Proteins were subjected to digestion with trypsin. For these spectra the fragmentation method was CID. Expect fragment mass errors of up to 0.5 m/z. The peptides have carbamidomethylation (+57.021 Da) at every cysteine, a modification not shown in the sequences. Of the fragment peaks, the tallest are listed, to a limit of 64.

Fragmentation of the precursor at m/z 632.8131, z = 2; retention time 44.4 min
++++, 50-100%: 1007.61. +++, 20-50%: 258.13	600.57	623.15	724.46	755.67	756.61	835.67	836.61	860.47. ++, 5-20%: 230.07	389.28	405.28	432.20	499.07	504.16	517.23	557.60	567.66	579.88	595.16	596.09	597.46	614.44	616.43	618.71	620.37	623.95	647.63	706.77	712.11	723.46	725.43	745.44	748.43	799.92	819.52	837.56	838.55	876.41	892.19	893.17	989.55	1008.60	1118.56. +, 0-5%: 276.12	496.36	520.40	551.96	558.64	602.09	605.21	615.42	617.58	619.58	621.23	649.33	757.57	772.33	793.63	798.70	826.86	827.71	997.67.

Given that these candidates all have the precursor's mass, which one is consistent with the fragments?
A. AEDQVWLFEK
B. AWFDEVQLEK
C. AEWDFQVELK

B, that is, AWFDEVQLEK.

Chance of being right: 99%
Fragment assignments:
- 276.12: y(2)
- 389.28: y(3)
- 517.23: y(4)
- 616.43: y(5)
- 745.44: y(6)
- 860.47: y(7)
- 1007.61: y(8)
- 597.46: y(9) 2+
- 258.13: b(2)
- 405.28: b(3)
- 520.40: b(4)
- 649.33: b(5)
- 748.43: b(6)
- 876.41: b(7)
- 989.55: b(8)
- 1118.56: b(9)
- 230.07: a(2)
- 617.58: y(5) isotope
- 1008.60: y(8) isotope